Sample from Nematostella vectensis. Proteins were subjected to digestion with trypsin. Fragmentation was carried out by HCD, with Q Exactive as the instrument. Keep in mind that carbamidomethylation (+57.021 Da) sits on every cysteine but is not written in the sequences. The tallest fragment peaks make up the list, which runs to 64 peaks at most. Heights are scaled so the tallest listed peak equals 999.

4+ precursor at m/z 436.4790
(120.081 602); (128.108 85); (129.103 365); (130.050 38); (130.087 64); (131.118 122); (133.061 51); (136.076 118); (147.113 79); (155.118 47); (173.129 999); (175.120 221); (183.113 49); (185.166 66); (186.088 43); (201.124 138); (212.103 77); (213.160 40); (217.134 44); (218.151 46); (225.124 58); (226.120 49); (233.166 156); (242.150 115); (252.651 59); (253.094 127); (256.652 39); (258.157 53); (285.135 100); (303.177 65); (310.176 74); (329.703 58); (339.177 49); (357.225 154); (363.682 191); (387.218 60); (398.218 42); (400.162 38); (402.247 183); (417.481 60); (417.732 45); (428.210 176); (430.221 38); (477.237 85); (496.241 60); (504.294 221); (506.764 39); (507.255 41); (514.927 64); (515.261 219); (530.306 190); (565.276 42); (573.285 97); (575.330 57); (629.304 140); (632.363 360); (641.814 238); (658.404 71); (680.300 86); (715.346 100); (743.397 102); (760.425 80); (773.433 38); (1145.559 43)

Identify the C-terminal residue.
R, arginine.

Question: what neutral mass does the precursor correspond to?
M = (m/z − 1.00728) × 4 = 1741.887 Da.

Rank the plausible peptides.
TVLFHDQEDKQVQR
Probability correct: 0.99
Other candidates: -

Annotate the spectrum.
120.08  Imm-F
173.13  a2
175.12  y1
183.11  b2-H2O
185.17  int VL-CO
201.12  b2
213.16  int VL
253.09  int HD
285.14  int FH
303.18  y2
329.70  y5^2
387.22  y6^2
398.22  int LFH
400.16  int FHD
402.25  y3
428.21  y10^3
477.24  y11^3
506.76  y8-H2O^2
507.26  y8-NH3^2
514.93  y12^3
530.31  y4
573.29  y9^2
641.81  y10^2
658.40  y5
715.35  y11^2
773.43  y6
1145.56  y9

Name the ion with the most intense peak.
m/z 173.129 is assigned as a2, that is, the first 2 residues (TV), charge 1+, minus CO.

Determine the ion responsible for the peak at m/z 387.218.
m/z 387.218 is due to y6^2, that is, the last 6 residues (DKQVQR), charge 2+.

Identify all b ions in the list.
b2.

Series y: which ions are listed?
y1, y2, y3, y4, y5, y6, y9, y10, y11 and y12.